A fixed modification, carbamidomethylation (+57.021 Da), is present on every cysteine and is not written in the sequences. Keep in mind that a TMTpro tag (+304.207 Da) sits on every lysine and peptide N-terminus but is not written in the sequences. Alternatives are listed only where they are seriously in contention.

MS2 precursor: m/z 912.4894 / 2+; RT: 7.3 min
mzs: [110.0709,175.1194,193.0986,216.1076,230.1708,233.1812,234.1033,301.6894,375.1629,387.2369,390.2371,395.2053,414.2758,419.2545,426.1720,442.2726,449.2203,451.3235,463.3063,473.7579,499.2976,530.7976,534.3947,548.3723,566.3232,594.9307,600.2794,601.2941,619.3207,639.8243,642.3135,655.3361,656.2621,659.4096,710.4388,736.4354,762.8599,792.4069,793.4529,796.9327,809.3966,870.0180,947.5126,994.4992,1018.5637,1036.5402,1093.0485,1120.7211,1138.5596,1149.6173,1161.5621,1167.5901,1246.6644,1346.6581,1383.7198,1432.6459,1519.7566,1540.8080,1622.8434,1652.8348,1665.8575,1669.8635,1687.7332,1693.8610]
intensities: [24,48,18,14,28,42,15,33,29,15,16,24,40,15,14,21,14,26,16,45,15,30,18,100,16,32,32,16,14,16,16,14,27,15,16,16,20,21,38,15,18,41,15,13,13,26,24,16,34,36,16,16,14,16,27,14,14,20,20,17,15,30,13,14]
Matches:
1. HGGNYLLFNLSER (0.90)
Modifications: only the fixed ones
Formula: C76[13C]7H127N21[15N]2O23
Theoretical neutral mass: 1822.9651 Da
Error: -0.5 ppm
Share of listed intensity explained: 14%
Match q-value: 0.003
Neutral mass: 1822.964 Da
Stretches of unproven order: G3-L6, L7-E12
Identified fragments:
110.0709	immonium H
175.1194	y1
414.2758	a1
442.2726	b1
473.7579	b6++
499.2976	b2
601.2941	y5-NH3

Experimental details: Taxonomy: Homo sapiens. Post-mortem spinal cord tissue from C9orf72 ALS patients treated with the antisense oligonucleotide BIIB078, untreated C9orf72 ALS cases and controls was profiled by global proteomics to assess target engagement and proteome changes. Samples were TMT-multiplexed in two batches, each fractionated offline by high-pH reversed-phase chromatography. Sample details: run type: fraction series; material: spinal cord tissue; extract: high-pH reversed-phase peptide fraction; fraction: 06. Proteins were subjected to digestion with trypsin. Which instrument and fragmentation? Orbitrap Astral and HCD.